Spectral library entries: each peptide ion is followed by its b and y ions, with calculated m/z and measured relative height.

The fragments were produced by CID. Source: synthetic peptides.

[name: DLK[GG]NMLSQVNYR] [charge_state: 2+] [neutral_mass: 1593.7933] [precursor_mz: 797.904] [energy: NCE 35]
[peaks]
338.1823   14 = y2+
452.2252   53 = y3+
471.2562   40 = b3+
551.2936   38 = y4+
585.2991   9 = b4+
629.3165   1 = b10++
679.3522   30 = y5+
683.8484   77 = y10++
716.3396   21 = b5+
740.3904   39 = y11++
766.3842   100 = y6+
829.4236   26 = b6+
879.4683   55 = y7+
916.4557   11 = b7+
1010.5088   29 = y8+
1044.5143   10 = b8+
1124.5518   59 = y9+
1143.5826   24 = b9+
1257.6256   7 = b10+
1420.6890   7 = b11+

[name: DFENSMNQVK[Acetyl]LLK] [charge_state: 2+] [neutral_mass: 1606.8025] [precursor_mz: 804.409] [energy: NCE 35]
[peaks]
260.1969   10 = y2+
263.1026   6 = b2+
373.2809   33 = y3+
392.1452   13 = b3+
506.1881   18 = b4+
543.3865   77 = y4+
551.8181   3 = y9++
593.2202   22 = b5+
608.8395   24 = y10++
618.2717   3 = b10++
642.4549   35 = y5+
673.3608   39 = y11++
674.8137   9 = b11++
724.2607   24 = b6+
731.3558   4 = b12++
746.8951   8 = y12++
770.5134   27 = y6+
838.3036   6 = b7+
884.5564   80 = y7+
966.3622   15 = b8+
1015.5969   48 = y8+
1065.4305   42 = b9+
1102.6289   55 = y9+
1216.6719   42 = y10+
1235.5361   43 = b10+
1345.7144   3 = y11+
1348.6201   27 = b11+
1461.7042   100 = b12+

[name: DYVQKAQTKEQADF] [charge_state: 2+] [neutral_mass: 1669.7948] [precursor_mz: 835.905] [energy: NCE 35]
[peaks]
279.0975   8 = b2+
281.1132   2 = y2+
378.1660   10 = b3+
480.2089   1 = y4+
483.7300   2 = y8++
506.2245   3 = b4+
583.2960   4 = y10++
596.3038   1 = b10++
609.2515   3 = y5+
634.3195   3 = b5+
647.3253   6 = y11++
660.3331   12 = b11++
695.8517   13 = b12++
696.8595   11 = y12++
705.3566   17 = b6+
737.3464   11 = y6+
753.3652   100 = b13++
778.3912   40 = y13++
934.4629   8 = b8+
966.4527   8 = y8+
1037.4899   32 = y9+
1062.5579   8 = b9+
1165.5848   12 = y10+
1191.6005   6 = b10+
1293.6433   3 = y11+

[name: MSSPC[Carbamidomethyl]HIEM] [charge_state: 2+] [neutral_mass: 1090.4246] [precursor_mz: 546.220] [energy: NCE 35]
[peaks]
219.0798   27 = b2+
279.1009   18 = y2+
306.1118   11 = b3+
392.1850   7 = y3+
393.6673   16 = y6++
407.1727   7 = b7++
437.1833   59 = y7++
471.6940   66 = b8++
480.6993   11 = y8++
529.2439   16 = y4+
563.1953   5 = b5+
689.2745   9 = y5+
700.2542   9 = b6+
786.3273   100 = y6+
813.3382   32 = b7+
873.3593   89 = y7+
942.3808   66 = b8+
960.3914   39 = y8+

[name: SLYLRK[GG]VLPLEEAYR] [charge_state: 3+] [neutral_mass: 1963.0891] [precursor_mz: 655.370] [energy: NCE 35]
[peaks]
201.1234   3 = b2+
338.1823   3 = y2+
364.1867   7 = b3+
409.2194   4 = y3+
439.2243   60 = y7++
477.2708   4 = b4+
487.7927   18 = b7++
495.7664   18 = y8++
538.2620   8 = y4+
544.3348   100 = b8++
592.8611   10 = b9++
633.3719   16 = b5+
649.4032   2 = b10++
666.3695   1 = y10++
667.3046   14 = y5+
713.9244   10 = b11++
744.4201   4 = y11++
778.4457   5 = b12++
780.3887   6 = y6+
800.9621   5 = y12++
813.9643   2 = b13++
875.5098   17 = b6+
877.4414   97 = y7+
882.4938   20 = y13++
895.4960   5 = b14++
939.0358   3 = y14++
974.5782   10 = b7+
990.5255   18 = y8+
1087.6622   21 = b8+
1089.5939   1 = y9+

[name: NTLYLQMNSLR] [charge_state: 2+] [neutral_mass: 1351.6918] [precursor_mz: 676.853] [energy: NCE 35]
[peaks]
216.0979   15 = b2+
329.1819   35 = b3+
431.2342   4 = y7++
492.2453   31 = b4+
512.7659   9 = y8++
569.3079   70 = y9++
605.3293   22 = b5+
619.8317   9 = y10++
620.3185   43 = y5+
733.3879   7 = b6+
748.3770   74 = y6+
861.4611   78 = y7+
864.4284   4 = b7+
1024.5244   100 = y8+
1137.6085   19 = y9+

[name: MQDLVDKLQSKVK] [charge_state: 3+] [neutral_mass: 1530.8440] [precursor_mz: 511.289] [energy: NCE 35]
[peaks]
260.1064   14 = b2+
375.1333   8 = b3+
415.7075   9 = b7++
461.3082   9 = y4+
473.2900   9 = y8++
488.2173   4 = b4+
522.8242   10 = y9++
536.2788   1 = b9++
579.3663   14 = y10++
579.7948   11 = b10++
587.2858   2 = b5+
589.3668   5 = y5+
636.8797   100 = y11++
693.3765   14 = b12++
700.9090   49 = y12++
702.3127   17 = b6+
830.4077   3 = b7+

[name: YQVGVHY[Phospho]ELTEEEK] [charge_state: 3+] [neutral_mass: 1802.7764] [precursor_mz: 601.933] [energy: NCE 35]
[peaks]
276.1554   2 = y2+
292.1292   14 = b2+
342.6768   3 = b6++
374.6898   1 = y6++
391.1976   4 = b3+
439.2111   2 = y7++
528.7130   4 = b8++
534.2406   2 = y4+
560.7260   2 = y8++
585.2550   7 = b9++
629.2554   4 = y9++
635.2883   4 = y5+
678.7896   2 = y10++
700.3001   1 = b11++
707.3003   28 = y11++
748.3723   4 = y6+
756.8345   100 = y12++
764.8214   4 = b12++
820.8638   1 = y13++
829.3427   2 = b13++
877.4149   2 = y7+
1056.4186   2 = b8+

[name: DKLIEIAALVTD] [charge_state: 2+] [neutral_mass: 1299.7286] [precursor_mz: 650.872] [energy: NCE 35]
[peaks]
235.0925   16 = y2+
334.1609   9 = y3+
357.2133   5 = b3+
427.7527   1 = b8++
447.2449   11 = y4+
470.2973   14 = b4+
484.2948   8 = b9++
518.2820   12 = y5+
533.8290   14 = b10++
584.3528   100 = b11++
589.3192   29 = y6+
593.3581   4 = y11++
599.3399   11 = b5+
702.4033   8 = y7+
712.4240   40 = b6+
783.4611   18 = b7+
831.4458   13 = y8+
854.4982   26 = b8+
944.5299   2 = y9+
967.5823   29 = b9+
1057.6140   3 = y10+
1066.6506   50 = b10+